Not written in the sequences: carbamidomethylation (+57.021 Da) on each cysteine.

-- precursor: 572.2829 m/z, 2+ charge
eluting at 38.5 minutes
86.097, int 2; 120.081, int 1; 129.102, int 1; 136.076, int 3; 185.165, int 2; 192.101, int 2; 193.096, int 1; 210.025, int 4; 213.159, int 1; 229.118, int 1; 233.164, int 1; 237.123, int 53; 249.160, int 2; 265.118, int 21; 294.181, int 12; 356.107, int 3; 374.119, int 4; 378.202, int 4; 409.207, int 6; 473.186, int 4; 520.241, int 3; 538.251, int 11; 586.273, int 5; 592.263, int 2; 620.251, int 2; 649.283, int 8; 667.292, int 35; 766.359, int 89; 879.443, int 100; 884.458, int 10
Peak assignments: y2 +FK (294.181); y3 +D (409.207); y4 +E (538.251); y5 +E (667.292); y6 +V (766.359); y7 +I (879.443); b2 +TY (265.118); b3 +I (378.202); y1-18 (129.102); y4-18 (520.241); y5-18 (649.283); a2 (237.123); int. IV-28 (185.165); int. IV (213.159); int. VE (229.118); int. EED-18 (356.107); int. EED (374.119); int. VEED (473.186); imm. L/I (86.097); imm. F (120.081); imm. Y (136.076)
Best hit: TYIVEEDFK
Confidence: 99%
Molecular formula: C53H78N10O18
Bond coverage: 6 of 8
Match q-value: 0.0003
Measured neutral mass: 1142.551 Da
Stretches of unproven order: T1-Y2, F8-K9

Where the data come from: The peptides come from proteins digested with trypsin. Mass spectrometer: Q Exactive.